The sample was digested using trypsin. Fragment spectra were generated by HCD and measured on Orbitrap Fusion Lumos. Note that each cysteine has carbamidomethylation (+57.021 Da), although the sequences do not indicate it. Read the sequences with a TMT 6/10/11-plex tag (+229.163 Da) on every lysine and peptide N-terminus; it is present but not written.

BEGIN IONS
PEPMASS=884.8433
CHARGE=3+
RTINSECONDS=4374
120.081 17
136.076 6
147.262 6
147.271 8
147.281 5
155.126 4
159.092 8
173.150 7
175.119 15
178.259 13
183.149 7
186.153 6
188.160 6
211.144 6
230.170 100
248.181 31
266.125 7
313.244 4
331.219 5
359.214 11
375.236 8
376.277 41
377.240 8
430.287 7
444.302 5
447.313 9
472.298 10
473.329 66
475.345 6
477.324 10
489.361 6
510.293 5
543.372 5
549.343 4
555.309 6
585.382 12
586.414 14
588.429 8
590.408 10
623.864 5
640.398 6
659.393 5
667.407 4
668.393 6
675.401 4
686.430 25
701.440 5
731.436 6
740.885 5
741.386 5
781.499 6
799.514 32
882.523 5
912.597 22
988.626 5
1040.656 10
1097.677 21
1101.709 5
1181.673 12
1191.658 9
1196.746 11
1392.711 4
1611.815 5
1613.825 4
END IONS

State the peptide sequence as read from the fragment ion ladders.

The neutral mass is 2651.508 Da for the 3+ precursor at m/z 884.8433.

Reading from the C-terminal end, the y series starts at water plus a proton (19.018):
y1 376.277: +357.259 = K(+229.16)
y2 473.329: +97.052 = P
y3 586.414: +113.085 = L/I
y4 701.440: +115.026 = D
y? 1191.658: +490.218 = a gap of unknown composition
MH+ - last y ion: 1460.86 = a gap of unknown composition

b series, N-terminal end first, starting from the mass of a proton (1.007):
b1 359.214: +358.207 = E with the terminal +229.16
b2 472.298: +113.084 = L/I
b3 585.382: +113.084 = L/I
b4 686.430: +101.048 = T
b5 799.514: +113.084 = L/I
b6 912.597: +113.083 = L/I
b7 1040.656: +128.059 = Q
b8 1097.677: +57.021 = G
b9 1196.746: +99.069 = V

Joining the ladders at b 1196.746 and y 1191.658: 265.12 = a gap that fits H + Q (order open)

Partial sequence: ELLTLLQGV{265.12}{490.218}DLPK. I and L are not distinguished.

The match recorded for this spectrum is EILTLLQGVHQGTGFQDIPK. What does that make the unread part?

265.12 = HQ (calculated 265.117)
490.218 = GTGFQ (calculated 490.218)
The whole peptide comes to 2651.505 Da, against 2651.508 measured.

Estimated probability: 0.99
Labelled peaks:
* 376.28 = y_1 +K
* 473.33 = y_2 +P
* 586.41 = y_3 +I
* 701.44 = y_4 +D
* 1191.66 = y_9
* 359.21 = b_1 +E
* 472.30 = b_2 +I
* 585.38 = b_3 +L
* 686.43 = b_4 +T
* 799.51 = b_5 +L
* 912.60 = b_6 +L
* 1040.66 = b_7 +Q
* 1097.68 = b_8 +G
* 1196.75 = b_9 +V
* 667.41 = b_10(2+) +H
* 731.44 = b_11(2+) +Q
* 781.50 = b_5-H2O
* 331.22 = a_1
* 444.30 = a_2
* 183.15 = int. IP-CO
* 211.14 = int. IP
* 266.13 = int. HQ
* 120.08 = imm F
* 230.17 = cleaved tag